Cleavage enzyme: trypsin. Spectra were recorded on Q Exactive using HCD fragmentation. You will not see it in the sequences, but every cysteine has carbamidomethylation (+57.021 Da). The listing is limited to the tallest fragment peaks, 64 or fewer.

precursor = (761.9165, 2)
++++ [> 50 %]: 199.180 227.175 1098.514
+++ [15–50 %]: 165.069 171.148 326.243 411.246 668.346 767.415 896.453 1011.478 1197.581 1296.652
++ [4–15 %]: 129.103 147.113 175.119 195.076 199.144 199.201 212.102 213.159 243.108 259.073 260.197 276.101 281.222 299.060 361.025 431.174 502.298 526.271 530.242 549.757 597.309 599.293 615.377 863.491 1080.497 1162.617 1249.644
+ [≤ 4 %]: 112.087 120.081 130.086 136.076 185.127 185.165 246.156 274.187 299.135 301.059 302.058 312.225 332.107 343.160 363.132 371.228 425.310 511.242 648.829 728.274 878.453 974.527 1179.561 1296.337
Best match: IIVVSDEVAADHVR
Posterior probability: 0.99
Modifications: none | Calculated monoisotopic mass: 1521.8151 Da | Intensity explained: 76% | Bonds covered: 12 of 13 | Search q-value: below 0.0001 | Observed mass: 1521.818 Da | Order not fixed by the main ion series: none
Ions assigned:
* 112.09 = immonium R-17
* 171.15 = internal-VV-28
* 175.12 = y1
* 185.17 = internal-IV-28
* 199.14 = internal-VV
* 199.18 = a2
* 213.16 = internal-IV
* 227.18 = b2
* 274.19 = y2
* 312.23 = internal-IVV
* 326.24 = b3
* 332.11 = internal-SDE
* 411.25 = y3
* 425.31 = b4
* 431.17 = internal-VSDE
* 526.27 = y4
* 549.76 = y10(2+)
* 597.31 = y5
* 599.29 = y11(2+)
* 648.83 = y12(2+)
* 668.35 = y6
* 767.42 = y7
* 878.45 = y8-18
* 896.45 = y8
* 1011.48 = y9
* 1080.50 = y10-18
* 1098.51 = y10
* 1197.58 = y11
* 1249.64 = b12
* 1296.65 = y12